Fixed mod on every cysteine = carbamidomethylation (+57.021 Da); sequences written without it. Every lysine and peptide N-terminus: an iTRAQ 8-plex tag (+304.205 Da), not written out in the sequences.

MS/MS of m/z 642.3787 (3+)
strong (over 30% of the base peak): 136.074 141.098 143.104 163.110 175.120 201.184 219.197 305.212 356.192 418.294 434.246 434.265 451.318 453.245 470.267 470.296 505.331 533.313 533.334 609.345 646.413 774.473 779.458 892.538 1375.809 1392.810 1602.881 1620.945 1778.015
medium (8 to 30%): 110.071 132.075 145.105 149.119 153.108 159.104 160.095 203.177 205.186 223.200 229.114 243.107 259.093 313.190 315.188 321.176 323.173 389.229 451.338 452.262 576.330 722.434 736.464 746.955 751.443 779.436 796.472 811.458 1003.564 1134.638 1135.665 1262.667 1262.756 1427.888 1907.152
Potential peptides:
- EVLQNQLGIRPPTR (90%)
Elemental formula: C77[13C]7H145N26[15N]O24; Explained intensity: 37%; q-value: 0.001; Protein: HECT-type E3 ubiquitin transferase (HUWE1, A0ABI7WBH8); Location: 3027-3040; Precursor neutral mass: 1924.114 Da; Order not fixed by the main ion series: E1-V2, N5-L7, G8-R10, P11-T13
Annotation: 175.120 y1; 470.267 y4; 796.472 y7; 576.330 y10++; 1392.810 y12; 533.334 b2; 646.413 b3; 774.473 b4; 356.192 y3-NH3; 452.262 y4-H2O; 453.245 y4-NH3; 609.345 y5-NH3; 722.434 y6-NH3; 779.458 y7-NH3; 892.538 y8-NH3; 1134.638 y10-NH3; 505.331 a2; 305.212 whole tag

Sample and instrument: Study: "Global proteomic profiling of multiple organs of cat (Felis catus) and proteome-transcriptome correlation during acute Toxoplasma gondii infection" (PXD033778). The analysed material came from Felis catus. Sample conditions: time: 7 days post-infection. Digested with trypsin. Instrument used: TripleTOF 5600.